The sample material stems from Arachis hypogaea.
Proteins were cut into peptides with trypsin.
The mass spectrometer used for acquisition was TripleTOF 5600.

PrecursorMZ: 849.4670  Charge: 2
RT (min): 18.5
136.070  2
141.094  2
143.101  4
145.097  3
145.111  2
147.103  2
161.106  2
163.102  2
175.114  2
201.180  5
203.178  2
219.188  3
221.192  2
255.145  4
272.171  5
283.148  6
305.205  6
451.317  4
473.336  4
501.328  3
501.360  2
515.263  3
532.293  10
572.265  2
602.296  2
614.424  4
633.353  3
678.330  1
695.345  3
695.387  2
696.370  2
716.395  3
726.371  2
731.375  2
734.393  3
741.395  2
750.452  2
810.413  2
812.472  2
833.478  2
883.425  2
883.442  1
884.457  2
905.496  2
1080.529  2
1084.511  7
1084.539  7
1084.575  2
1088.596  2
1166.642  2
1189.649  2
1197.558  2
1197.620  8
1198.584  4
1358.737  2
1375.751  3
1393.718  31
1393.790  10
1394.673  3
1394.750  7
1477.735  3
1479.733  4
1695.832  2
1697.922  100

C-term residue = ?
Residue: arginine (R).

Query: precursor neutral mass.
Result 1696.919 Da; calc: (m/z − 1.00728) × 2.

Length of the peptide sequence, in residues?
It has 13 residues.

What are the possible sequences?
- [iTRAQ8plex]-PVLGGSSTYPYPR: almost certain, 99%

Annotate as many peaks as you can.
255.15 y2-NH3, 272.17 y2, 473.34 a2, 501.33 b2, 515.26 y4-NH3, 532.29 y4, 614.42 b3, 678.33 y5-NH3, 695.35 y5, 883.43 y7, 1084.51 y10, 1166.64 b9, 1697.92 precursor

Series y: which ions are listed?
y2, y4, y5, y7 and y10.

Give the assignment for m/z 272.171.
m/z 272.171 is assigned as y2, that is, the last 2 residues (PR), charge 1+.

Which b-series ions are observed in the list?
b2, b3 and b9.

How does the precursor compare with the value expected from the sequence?
Computed m/z 849.4618, giving +6.1 ppm error.